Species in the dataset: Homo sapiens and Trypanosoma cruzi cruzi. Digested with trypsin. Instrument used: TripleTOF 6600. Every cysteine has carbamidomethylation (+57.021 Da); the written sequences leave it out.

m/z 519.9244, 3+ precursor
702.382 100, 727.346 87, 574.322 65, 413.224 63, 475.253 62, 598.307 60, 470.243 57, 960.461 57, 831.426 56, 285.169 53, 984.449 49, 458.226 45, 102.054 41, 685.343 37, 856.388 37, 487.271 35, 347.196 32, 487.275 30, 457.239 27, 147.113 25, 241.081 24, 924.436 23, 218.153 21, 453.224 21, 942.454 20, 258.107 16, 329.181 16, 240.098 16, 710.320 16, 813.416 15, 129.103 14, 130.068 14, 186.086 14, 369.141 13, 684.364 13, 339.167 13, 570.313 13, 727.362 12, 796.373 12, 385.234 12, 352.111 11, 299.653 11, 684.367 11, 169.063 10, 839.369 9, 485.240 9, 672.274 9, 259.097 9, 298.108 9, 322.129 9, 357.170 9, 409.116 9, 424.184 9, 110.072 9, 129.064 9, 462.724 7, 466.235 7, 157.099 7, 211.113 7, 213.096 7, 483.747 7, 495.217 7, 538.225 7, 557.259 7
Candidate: RQQGQEEQVQEAK [99%]
Formula: C62H104N22O25 | Calculated mass: 1556.7543 Da | Precursor error: -1.9 ppm | Explained intensity: 76% | Bond coverage: 11 of 12 | From protein: Ankyrin-1 (ANK1, P16157) | Residues whose order the peaks leave open: R1-Q2
Fragment annotation:
702.382 100 [y6], 727.346 87 [b6], 574.322 65 [y5], 413.224 63 [b3], 475.253 62 [y4], 598.307 60 [b5], 470.243 57 [b4], 960.461 57 [y8], 831.426 56 [y7], 285.169 53 [b2], 984.449 49 [b8], 458.226 45 [y4-NH3], 102.054 41 [imm E], 685.343 37 [y6-NH3], 856.388 37 [b7], 487.271 35 [unknown], 347.196 32 [y3], 487.275 30 [unknown], 457.239 27 [y4-H2O], 147.113 25 [y1], 241.081 24 [unknown], 924.436 23 [unknown], 218.153 21 [y2], 453.224 21 [b4-NH3], 942.454 20 [y8-H2O], 258.107 16 [int QE], 329.181 16 [y3-H2O], 240.098 16 [int QE-H2O], 710.320 16 [b6-NH3], 813.416 15 [y7-H2O], 129.103 14 [y1-H2O], 130.068 14 [unknown], 186.086 14 [int QG], 369.141 13 [unknown], 684.364 13 [unknown], 339.167 13 [unknown], 570.313 13 [a5], 727.362 12 [unknown], 796.373 12 [unknown], 385.234 12 [a3], 352.111 11 [unknown], 299.653 11 [b5^2+], 684.367 11 [y6-H2O], 169.063 10 [unknown], 839.369 9 [b7-NH3], 485.240 9 [unknown], 672.274 9 [unknown], 259.097 9 [unknown], 298.108 9 [unknown], 322.129 9 [unknown], 357.170 9 [unknown], 409.116 9 [unknown], 424.184 9 [unknown], 110.072 9 [unknown], 129.064 9 [unknown], 462.724 7 [unknown], 466.235 7 [unknown], 157.099 7 [unknown], 211.113 7 [unknown], 213.096 7 [unknown], 483.747 7 [unknown], 495.217 7 [unknown], 538.225 7 [unknown], 557.259 7 [unknown]